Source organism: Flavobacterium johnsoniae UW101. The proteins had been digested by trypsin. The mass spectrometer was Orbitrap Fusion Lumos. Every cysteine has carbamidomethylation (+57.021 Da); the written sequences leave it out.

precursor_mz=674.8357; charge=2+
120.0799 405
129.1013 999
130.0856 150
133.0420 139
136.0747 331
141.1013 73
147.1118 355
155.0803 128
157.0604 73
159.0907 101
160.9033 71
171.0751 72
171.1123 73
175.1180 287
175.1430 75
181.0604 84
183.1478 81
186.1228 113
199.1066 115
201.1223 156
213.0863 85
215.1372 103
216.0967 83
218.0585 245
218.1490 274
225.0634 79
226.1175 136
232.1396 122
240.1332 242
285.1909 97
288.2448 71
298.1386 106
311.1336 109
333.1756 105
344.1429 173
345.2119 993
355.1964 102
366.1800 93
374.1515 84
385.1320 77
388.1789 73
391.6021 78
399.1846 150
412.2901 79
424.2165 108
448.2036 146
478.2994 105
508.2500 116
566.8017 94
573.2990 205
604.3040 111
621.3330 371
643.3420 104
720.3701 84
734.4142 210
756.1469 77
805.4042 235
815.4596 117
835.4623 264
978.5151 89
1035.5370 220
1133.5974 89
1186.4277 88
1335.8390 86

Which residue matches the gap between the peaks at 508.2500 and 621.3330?
The step is 113.0830; leucine or isoleucine (L/I) has residue mass 113.0841 and matches it.

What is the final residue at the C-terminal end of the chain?
Arginine [R].

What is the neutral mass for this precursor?
First m/z − 1.00728, then × 2: 1347.657 Da.

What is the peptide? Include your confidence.
ESPGE[Methyl]TIIFEGR (prob. 90%)

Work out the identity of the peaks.
y1+ (175.1180) | y2+ (232.1396) | y4+ (508.2500) | y5+ (621.3330) | y6+ (734.4142) | y7+ (835.4623) | y8+ (978.5151) | y9+ (1035.5370) | y10++ (566.8017) | y5-NH3+ (604.3040) | internal-PGE[Methyl] (298.1386) | internal-PGE[Methyl]T (399.1846) | immonium F (120.0799)

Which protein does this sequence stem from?
Inosine-5'-monophosphate dehydrogenase (guaB, A5FHS6), residues 372 to 383.

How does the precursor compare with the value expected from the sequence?
The calculated value is m/z 674.8408, and the resulting error is -7.6 ppm.

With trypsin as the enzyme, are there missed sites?
No site was missed.

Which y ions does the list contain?
y1, y2, y4, y5, y6, y7, y8, y9 and y10.